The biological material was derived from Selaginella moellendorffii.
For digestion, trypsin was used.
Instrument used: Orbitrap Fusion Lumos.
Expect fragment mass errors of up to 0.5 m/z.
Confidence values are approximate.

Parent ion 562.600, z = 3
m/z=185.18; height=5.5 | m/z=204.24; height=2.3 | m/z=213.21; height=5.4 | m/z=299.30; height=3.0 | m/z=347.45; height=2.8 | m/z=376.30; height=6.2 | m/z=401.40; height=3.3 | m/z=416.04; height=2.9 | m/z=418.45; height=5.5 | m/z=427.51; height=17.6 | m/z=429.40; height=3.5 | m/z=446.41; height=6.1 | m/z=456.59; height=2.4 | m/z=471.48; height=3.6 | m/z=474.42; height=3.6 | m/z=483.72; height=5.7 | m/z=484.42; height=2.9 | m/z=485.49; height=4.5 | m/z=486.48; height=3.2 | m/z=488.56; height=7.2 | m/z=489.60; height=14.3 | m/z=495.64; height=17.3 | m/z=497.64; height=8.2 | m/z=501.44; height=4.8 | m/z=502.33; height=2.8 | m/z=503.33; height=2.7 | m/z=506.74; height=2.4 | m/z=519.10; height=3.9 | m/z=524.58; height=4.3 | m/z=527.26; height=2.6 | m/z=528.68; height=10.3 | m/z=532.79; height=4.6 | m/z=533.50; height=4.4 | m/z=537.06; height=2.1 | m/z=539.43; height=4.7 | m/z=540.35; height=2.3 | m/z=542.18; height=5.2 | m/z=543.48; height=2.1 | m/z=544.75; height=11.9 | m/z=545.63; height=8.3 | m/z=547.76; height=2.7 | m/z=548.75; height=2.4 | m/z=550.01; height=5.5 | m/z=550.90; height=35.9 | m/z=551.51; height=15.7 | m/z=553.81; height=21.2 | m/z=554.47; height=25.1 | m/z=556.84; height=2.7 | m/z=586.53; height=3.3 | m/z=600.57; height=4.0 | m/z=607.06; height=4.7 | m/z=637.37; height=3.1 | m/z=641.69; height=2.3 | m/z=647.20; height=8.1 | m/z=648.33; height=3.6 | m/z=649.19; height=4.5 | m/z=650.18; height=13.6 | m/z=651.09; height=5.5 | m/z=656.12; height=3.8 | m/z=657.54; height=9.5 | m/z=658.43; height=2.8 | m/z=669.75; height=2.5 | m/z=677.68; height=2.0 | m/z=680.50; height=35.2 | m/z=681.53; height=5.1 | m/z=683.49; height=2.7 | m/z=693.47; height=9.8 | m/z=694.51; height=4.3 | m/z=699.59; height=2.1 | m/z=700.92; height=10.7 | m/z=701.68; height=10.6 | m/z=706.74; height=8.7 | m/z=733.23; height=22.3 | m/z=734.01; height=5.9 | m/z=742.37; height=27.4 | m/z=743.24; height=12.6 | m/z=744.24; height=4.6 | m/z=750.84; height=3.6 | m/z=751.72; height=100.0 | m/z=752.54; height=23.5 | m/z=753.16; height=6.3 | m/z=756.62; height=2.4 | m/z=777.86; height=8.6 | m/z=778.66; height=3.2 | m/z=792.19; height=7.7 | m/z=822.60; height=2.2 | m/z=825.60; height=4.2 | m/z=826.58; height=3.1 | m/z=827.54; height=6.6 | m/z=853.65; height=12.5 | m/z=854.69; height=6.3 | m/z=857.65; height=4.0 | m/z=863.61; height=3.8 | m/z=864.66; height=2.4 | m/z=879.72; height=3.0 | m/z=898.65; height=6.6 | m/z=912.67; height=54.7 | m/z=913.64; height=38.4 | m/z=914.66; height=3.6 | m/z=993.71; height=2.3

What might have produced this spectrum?
1) ALTSTDKFEMWGDGK: good, 95%

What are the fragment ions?
- y_2, 204.24
- y_4, 376.30
- y_6, 693.47
- y_11++, 657.54
- y_12++, 700.92
- y_13++, 751.72
- b_2, 185.18
- b_9++, 497.64
- b_10-H2O++, 553.81
- b_11-H2O++ or b_11-NH3++, 647.20
- y_6 iso1, 694.51

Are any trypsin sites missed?
1, after K7.

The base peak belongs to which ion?
m/z 751.72 represents y_13++, namely the last 13 residues (TSTDKFEMWGDGK), charge 2+.

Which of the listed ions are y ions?
y2, y4, y6, y11, y12 and y13.

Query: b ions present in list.
b2 and b9.